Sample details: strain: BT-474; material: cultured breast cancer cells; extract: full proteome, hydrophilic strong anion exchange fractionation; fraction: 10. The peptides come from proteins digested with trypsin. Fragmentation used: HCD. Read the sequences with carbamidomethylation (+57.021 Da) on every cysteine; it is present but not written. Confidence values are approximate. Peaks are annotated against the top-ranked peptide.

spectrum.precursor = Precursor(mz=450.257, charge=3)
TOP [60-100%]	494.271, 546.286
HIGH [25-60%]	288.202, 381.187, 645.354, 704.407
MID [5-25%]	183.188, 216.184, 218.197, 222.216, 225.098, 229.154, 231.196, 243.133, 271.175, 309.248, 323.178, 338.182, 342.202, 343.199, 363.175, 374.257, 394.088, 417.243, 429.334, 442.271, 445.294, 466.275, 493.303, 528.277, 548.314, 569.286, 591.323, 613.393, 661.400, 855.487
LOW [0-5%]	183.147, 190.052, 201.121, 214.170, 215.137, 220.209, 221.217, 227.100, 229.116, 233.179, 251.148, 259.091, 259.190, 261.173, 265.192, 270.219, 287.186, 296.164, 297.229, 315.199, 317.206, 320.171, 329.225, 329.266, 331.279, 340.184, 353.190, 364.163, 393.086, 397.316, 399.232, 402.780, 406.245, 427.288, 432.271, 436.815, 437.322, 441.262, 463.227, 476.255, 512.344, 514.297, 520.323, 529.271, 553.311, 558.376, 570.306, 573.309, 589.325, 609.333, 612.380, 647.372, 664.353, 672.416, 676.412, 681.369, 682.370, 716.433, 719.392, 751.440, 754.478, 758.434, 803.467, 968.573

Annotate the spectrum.
288.202 [y2 +LR]; 417.243 [y3 +E]; 546.286 [y4 +E]; 645.354 [y5 +V]; 323.178 [y5++]; 758.434 [y6 +L]; 855.487 [y7 +P]; 968.573 [y8 +L]; 381.187 [b3 +(+43.01)-ISH]; 494.271 [b4 +L]; 591.323 [b5 +P]; 296.164 [b5++]; 704.407 [b6 +L]; 803.467 [b7 +V]; 271.175 [y2-NH3]; 399.232 [y3-H2O]; 528.277 [y4-H2O]; 363.175 [b3-H2O]; 476.255 [b4-H2O]; 573.309 [b5-H2O]; 353.190 [a3]; 466.275 [a4]; 676.412 [a6]; 201.121 [internal VE-CO]; 215.137 [internal EL-CO]; 225.098 [internal SH]; 229.116 [internal VE]; 243.133 [internal EL]; 251.148 [internal HL]; 259.091 [internal EE]; 320.171 [internal SHL-H2O]; 338.182 [internal SHL]; 342.202 [internal LVE]

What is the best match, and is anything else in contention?
1) (+43.01)-ISHLPLVEELR [99%]

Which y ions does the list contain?
y2, y3, y4, y5, y6, y7 and y8.

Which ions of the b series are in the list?
b3, b4, b5, b6 and b7.

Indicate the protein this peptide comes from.
DNA replication licensing factor MCM2 (MCM2, P49736), residues 285 to 295.